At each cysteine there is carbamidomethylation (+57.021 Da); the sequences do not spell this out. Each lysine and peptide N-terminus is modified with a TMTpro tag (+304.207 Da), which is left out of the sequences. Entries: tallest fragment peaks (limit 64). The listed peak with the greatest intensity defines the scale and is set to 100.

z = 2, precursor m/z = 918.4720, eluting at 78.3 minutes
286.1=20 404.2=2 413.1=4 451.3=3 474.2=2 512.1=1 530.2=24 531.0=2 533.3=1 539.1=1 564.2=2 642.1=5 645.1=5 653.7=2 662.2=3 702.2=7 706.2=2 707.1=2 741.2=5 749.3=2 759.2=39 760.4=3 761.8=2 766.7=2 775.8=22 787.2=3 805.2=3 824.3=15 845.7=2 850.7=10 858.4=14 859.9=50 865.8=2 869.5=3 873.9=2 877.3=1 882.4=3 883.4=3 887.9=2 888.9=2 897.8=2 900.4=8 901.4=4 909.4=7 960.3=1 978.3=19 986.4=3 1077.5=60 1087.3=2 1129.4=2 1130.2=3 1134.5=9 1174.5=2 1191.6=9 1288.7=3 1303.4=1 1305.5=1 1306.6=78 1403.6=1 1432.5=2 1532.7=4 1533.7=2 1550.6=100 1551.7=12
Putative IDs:
  VEESTQVGGDPFPAV	confident, 99%
Modified residues: only the fixed ones | Theoretical neutral mass: 1834.9273 Da | Share of listed intensity explained: 71% | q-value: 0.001 | Protein's organism: Homo sapiens | Precursor neutral mass: 1834.929 Da
Interpreted peaks: 286.1 -> y3; 530.2 -> y5; 645.1 -> y6; 702.2 -> y7; 759.2 -> y8; 858.4 -> y9; 986.4 -> y10; 1087.3 -> y11; 1432.5 -> y14; 404.2 -> b1; 662.2 -> b3; 749.3 -> b4; 978.3 -> b6; 1077.5 -> b7; 1134.5 -> b8; 1191.6 -> b9; 1306.6 -> b10; 1403.6 -> b11; 1550.6 -> b12; 741.2 -> y8-H2O; 1288.7 -> b10-H2O; 1532.7 -> b12-H2O; 909.4 -> prec-H2O^2; 760.4 -> y8+i; 1551.7 -> b12+i

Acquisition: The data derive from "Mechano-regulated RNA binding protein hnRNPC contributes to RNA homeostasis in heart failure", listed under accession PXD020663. Species sampled: Homo sapiens. Proteins were digested with trypsin. These are CID spectra acquired on Orbitrap Fusion Lumos. MS2 resolution: low (0.5 m/z tolerance).